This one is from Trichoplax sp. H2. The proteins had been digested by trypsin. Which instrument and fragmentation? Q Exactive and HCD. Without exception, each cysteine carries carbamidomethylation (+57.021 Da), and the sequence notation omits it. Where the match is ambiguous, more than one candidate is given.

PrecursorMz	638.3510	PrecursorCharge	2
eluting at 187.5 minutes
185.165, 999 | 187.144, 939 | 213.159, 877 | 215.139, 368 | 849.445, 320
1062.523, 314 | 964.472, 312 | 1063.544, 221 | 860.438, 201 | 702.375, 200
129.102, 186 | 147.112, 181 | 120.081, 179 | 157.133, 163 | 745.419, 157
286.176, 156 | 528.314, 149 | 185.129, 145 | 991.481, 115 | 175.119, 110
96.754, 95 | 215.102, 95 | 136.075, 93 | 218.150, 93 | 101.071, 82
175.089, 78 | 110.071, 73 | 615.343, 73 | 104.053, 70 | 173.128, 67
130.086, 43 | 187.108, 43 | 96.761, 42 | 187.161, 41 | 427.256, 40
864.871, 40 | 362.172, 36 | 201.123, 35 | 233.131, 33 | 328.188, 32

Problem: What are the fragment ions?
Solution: 147.112 -> y1 +K, 218.150 -> y2 +A, 528.314 -> y5 +PNV, 615.343 -> y6 +S, 702.375 -> y7 +S, 849.445 -> y8 +F, 964.472 -> y9 +D, 1063.544 -> y10 +V, 213.159 -> b2 +VL, 427.256 -> b4 +VD, 129.102 -> y1-H2O, 130.086 -> y1-NH3, 201.123 -> y2-NH3, 185.165 -> a2, 187.108 -> int VD-CO, 215.102 -> int VD, 328.188 -> int LVD, 362.172 -> int VDF, 120.081 -> imm(F)

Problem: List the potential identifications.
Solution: VLVDFSSPNVAK
Posterior probability: 0.99

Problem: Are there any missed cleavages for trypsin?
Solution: None were missed.

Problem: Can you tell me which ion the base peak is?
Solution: The m/z 185.165 peak is a2, meaning the first 2 residues (VL), charge 1+, minus CO.

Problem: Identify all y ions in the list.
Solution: y1, y2, y5, y6, y7, y8, y9 and y10.

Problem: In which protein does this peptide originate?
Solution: Arginine--tRNA ligase, cytoplasmic (TRIADDRAFT_56467, B3RY80, Trichoplax adhaerens), residues 202 to 213.